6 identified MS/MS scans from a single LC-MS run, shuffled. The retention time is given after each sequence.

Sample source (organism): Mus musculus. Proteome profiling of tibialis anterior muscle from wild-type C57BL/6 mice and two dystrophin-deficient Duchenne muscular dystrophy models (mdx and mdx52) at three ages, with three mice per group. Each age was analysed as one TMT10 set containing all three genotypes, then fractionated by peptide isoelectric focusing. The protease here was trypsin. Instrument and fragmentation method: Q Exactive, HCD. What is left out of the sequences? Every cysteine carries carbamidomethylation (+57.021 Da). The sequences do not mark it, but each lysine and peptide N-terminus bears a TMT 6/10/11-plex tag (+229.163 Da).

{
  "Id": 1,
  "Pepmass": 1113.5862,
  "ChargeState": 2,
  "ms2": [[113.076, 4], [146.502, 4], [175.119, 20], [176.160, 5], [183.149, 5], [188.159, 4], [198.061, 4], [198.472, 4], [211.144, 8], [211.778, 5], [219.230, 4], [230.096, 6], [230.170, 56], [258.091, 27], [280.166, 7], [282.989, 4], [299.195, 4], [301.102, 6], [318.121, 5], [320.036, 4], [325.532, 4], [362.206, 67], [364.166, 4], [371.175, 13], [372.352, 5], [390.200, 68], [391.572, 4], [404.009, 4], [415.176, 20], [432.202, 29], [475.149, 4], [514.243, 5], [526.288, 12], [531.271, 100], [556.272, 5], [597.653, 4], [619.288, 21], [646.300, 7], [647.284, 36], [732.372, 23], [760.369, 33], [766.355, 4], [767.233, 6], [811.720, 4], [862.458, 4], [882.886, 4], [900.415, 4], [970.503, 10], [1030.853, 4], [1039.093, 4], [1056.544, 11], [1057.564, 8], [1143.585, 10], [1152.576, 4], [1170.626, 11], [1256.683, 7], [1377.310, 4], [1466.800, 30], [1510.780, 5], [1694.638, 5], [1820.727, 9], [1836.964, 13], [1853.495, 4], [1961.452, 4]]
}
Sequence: CPCLPLLSPSLLDVPCR [secure, 99%]
Annotated peaks:
y1+	175.12
internal LP-CO	183.15
internal LP	211.14
internal PC-CO	230.10
cleaved tag	230.17
internal PC	258.09
y2-NH3+	318.12
a1+	362.21
internal PCL	371.18
b1+	390.20
y3-NH3+	415.18
y3+	432.20
y4-NH3+	514.24
internal PSLLD	526.29
y4+	531.27
a3+	619.29
y5+	646.30
b3+	647.28
a4+	732.37
b4+	760.37
b6+	970.50
y9+	1056.54
y9+ isotope	1057.56
y10+	1143.59
b8+	1170.63
y13+	1466.80
y16+	1836.96
Eluted at 209.9 min

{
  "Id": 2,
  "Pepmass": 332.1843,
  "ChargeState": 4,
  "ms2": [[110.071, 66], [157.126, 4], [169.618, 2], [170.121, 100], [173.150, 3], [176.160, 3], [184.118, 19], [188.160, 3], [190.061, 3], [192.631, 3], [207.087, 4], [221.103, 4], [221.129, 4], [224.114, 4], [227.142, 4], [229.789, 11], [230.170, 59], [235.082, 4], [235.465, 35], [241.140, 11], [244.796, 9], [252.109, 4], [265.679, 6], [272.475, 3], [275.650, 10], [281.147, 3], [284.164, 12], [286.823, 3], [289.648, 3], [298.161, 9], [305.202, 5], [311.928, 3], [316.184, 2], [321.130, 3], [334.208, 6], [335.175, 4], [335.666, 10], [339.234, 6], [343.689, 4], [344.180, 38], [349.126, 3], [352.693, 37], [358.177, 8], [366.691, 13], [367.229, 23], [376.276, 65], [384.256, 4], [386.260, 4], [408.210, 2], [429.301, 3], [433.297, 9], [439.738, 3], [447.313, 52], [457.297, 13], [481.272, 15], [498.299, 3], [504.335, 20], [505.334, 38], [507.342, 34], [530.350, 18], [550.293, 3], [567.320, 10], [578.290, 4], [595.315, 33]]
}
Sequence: HNNHM[Oxidation]AK [secure, 99%]
Annotated peaks:
imm. H	110.07
b1++	184.12
cleaved tag	230.17
b2++	241.14
b4+++	244.80
b3-NH3++	289.65
b3++	298.16
p-CH4SO++++	316.18
a1+	339.23
b4-NH3++	358.18
b4++	366.69
b1+	367.23
y1+	376.28
y2-H2O+	429.30
y2+	447.31
b2+	481.27
y3-CH4SO+	530.35
a3+	567.32
b3-NH3+	578.29
b3+	595.32
Eluted at 18.7 min

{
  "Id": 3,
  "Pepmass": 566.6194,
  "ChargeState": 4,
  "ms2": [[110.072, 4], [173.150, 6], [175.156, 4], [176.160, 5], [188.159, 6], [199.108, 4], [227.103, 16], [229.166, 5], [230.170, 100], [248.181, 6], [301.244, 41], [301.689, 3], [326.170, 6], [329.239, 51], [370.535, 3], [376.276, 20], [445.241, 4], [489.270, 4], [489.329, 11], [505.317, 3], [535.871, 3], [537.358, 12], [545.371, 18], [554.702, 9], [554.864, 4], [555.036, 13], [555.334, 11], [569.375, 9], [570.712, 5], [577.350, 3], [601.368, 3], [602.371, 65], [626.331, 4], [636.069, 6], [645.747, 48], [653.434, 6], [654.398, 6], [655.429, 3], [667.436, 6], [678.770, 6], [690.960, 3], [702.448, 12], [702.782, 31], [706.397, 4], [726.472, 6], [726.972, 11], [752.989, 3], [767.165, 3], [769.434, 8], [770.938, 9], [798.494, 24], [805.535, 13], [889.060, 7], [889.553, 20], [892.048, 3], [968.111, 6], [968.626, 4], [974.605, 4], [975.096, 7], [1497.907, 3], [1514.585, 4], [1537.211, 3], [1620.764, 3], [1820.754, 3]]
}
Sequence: VPEVPKKPVPEK [secure, 99%]
Annotated peaks:
internal PE-CO	199.11
internal PE	227.10
cleaved tag	230.17
a1+	301.24
y3++	301.69
internal PEV	326.17
b1+	329.24
y1+	376.28
b7+++	489.33
y2+	505.32
y8+++	537.36
b9+++	554.70
b6++	554.86
b9+++ isotope	555.04
b3+	555.33
y6-H2O++	569.38
y3+	602.37
y11+++	645.75
b4+	654.40
y5+	798.49
y8++	805.54
y11++	968.11
y11++ isotope	968.63
Eluted at 126.2 min

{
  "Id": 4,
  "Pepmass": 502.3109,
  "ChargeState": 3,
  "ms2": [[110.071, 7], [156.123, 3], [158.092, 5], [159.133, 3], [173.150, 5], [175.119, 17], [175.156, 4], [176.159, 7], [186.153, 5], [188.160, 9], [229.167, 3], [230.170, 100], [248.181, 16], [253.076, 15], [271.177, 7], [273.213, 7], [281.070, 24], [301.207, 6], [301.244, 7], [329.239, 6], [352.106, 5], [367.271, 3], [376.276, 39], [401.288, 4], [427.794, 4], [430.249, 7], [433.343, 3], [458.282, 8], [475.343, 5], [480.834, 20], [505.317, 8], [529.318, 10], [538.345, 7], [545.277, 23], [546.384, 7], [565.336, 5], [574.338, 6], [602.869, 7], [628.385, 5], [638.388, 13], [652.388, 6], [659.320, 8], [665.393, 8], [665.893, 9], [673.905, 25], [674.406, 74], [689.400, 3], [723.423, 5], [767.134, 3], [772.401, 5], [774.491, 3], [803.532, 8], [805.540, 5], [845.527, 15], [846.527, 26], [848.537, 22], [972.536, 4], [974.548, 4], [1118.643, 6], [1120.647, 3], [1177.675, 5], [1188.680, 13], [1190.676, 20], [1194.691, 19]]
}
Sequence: AEDNLKK [probable, 90%]
Annotated peaks:
cleaved tag	230.17
a1+	273.21
b1+	301.21
y2++	367.27
y1+	376.28
b2+	430.25
y4++	480.83
y5++	538.35
b3+	545.28
b6++	565.34
y6++	602.87
b4+	659.32
b5+	772.40
Eluted at 75.8 min

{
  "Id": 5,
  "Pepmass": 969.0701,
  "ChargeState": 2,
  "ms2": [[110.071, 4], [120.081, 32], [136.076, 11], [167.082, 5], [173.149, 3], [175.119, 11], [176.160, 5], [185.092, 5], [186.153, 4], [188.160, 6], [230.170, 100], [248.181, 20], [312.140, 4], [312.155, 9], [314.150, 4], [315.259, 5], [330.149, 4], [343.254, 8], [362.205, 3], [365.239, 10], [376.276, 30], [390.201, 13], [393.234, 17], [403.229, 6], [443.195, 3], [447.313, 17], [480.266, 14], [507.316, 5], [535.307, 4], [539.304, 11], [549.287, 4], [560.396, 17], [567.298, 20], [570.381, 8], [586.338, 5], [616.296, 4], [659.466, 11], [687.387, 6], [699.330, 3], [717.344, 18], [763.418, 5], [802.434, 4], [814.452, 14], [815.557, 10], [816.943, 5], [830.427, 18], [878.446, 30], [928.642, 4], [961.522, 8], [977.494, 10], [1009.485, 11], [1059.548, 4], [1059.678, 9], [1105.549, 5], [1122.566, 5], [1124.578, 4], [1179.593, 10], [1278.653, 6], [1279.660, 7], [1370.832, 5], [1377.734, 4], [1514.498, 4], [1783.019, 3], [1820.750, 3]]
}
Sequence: YSSPVDMLGVVLAK [probable, 90%]
Annotated peaks:
imm. Y	136.08
cleaved tag	230.17
internal PVD	312.16
a1+	365.24
y1+	376.28
b1+	393.23
internal PVDM	443.20
y2+	447.31
b2+	480.27
a3+	539.30
b3-H2O+	549.29
y3+	560.40
b3+	567.30
y4+	659.47
b5+	763.42
y6+	815.56
b6+	878.45
y7+	928.64
b7+	1009.49
y8+	1059.68
b8+	1122.57
b9+	1179.59
b10+	1278.65
b10+ isotope	1279.66
y11+	1370.83
b11+	1377.73
Eluted at 220.4 min

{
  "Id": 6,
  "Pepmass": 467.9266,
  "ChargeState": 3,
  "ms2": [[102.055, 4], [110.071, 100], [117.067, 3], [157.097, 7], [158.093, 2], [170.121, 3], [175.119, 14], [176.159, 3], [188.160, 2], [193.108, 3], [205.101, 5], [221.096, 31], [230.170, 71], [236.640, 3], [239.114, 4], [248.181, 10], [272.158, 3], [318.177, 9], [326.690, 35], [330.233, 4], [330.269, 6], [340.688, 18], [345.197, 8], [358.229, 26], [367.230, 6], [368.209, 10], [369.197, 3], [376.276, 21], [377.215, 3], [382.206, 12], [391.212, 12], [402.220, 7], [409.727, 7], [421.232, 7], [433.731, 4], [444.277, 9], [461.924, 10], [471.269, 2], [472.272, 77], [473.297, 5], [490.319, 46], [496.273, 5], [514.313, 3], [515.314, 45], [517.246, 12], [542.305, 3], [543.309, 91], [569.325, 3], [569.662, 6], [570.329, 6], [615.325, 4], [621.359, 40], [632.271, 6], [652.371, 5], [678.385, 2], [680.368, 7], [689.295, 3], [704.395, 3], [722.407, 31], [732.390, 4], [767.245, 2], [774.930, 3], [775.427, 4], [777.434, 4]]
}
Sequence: QNAHTMNK [secure, 99%]
Annotated peaks:
imm. H	110.07
cleaved tag	230.17
internal HT	239.11
a1+	330.23
b4++	340.69
b1+	358.23
y1+	376.28
b5-H2O++	382.21
b5++	391.21
y5-H2O++	421.23
a2+	444.28
p-H2O+++	461.92
b2+	472.27
y2-NH3+	473.30
y2+	490.32
a3+	515.31
b3+	543.31
y3+	621.36
a4+	652.37
b4+	680.37
y4-H2O+	704.40
y4+	722.41
Eluted at 28.1 min